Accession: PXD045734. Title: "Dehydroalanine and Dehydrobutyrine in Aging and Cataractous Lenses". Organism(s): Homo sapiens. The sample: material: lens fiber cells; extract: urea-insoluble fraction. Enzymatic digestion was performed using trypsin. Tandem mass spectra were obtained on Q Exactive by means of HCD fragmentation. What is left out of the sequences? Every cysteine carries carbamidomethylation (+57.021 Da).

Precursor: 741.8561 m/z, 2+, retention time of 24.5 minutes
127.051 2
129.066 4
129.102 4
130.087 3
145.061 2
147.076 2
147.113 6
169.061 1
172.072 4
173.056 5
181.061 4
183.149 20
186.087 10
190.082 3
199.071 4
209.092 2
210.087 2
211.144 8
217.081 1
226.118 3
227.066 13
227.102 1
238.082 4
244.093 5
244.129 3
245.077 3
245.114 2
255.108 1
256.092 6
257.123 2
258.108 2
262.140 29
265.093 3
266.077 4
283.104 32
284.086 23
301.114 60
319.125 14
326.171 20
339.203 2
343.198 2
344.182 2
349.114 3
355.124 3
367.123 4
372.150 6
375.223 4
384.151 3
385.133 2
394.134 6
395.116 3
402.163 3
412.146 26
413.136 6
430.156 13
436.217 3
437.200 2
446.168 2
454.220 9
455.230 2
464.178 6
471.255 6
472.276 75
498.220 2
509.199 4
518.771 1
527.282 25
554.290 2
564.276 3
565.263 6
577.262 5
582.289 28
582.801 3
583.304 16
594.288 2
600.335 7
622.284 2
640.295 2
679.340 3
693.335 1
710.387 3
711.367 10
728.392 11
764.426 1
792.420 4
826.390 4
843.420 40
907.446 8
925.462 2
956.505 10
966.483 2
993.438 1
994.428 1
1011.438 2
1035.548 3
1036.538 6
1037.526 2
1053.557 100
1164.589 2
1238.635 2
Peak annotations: 129.102 is y1-H2O+; 130.087 is y1-NH3+; 145.061 is internal DG-CO; 147.113 is y1+; 173.056 is internal DG; 183.149 is internal PI-CO; 186.087 is internal GQ; 211.144 is internal PI; 217.081 is a2+; 226.118 is internal QP; 227.066 is b2-H2O+; 244.093 is internal DQ; 244.129 is y2-H2O+; 245.077 is b2+; 245.114 is y2-NH3+; 257.123 is internal QQ; 262.140 is y2+; 284.086 is b3-H2O+; 301.114 is internal DGQ; 326.171 is internal PID; 339.203 is internal QPI; 372.150 is internal DQQ; 375.223 is y3+; 402.163 is a4+; 412.146 is b4-H2O+; 430.156 is b4+; 472.276 is y4+; 509.199 is b5-H2O+; 518.771 is y9-NH3++; 527.282 is y9++; 582.289 is internal PIDQQ; 582.801 is y10-NH3++; 583.304 is y5-NH3+; 600.335 is y5+; 622.284 is b6-H2O+; 640.295 is b6+; 679.340 is internal PIDQQP; 710.387 is y6-H2O+; 711.367 is y6-NH3+; 728.392 is y6+; 826.390 is y7-NH3+; 843.420 is y7+; 956.505 is y8+; 1011.438 is b9+; 1035.548 is y9-H2O+; 1036.538 is y9-NH3+; 1053.557 is y9+; 1164.589 is y10-NH3+; 1238.635 is y11+
Assignment: EDGQPIDQQPIDK
How sure: 99%
Molecular formula: C62H99N17O25
Calculated monoisotopic mass: 1481.6998 Da
Mass error: -1.5 ppm
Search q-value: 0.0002
From protein: Filensin (BFSP1, Q12934)
Position in protein: 532-544
Taxon: Homo sapiens
Stretches of unproven order: E1-D2, G3-Q4